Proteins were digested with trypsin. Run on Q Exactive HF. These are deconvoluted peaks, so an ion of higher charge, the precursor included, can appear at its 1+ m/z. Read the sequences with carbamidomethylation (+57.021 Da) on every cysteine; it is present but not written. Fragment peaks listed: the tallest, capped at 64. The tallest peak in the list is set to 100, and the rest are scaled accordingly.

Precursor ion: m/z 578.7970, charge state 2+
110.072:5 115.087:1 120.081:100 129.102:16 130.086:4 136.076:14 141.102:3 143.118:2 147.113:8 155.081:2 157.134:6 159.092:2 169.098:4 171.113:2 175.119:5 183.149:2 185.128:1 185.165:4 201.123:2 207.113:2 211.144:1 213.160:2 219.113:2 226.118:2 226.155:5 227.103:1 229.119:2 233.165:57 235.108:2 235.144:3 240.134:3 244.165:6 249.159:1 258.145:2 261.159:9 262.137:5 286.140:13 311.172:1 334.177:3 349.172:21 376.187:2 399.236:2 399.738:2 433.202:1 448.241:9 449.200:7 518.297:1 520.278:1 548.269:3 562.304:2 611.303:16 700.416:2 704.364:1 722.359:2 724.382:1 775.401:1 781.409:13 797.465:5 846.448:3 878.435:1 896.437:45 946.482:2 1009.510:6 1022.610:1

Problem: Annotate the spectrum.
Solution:
y1: 147.113
y2: 262.137
y3: 349.172
y4: 448.241
y5: 611.303
y6: 724.382
y7: 781.409
y8: 896.437
b2: 261.159
b3: 376.187
y1-H2O: 129.102
y1-NH3: 130.086
a2: 233.165
int. GI-CO: 143.118
int. GI: 171.113
int. LD-CO: 201.123
int. LD: 229.119
int. LDG: 286.140
int. GIY: 334.177
int. DGIY: 449.200
imm(F): 120.081
imm(Y): 136.076

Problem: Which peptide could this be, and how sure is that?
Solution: FLDGIYVSDK (confident, 99%)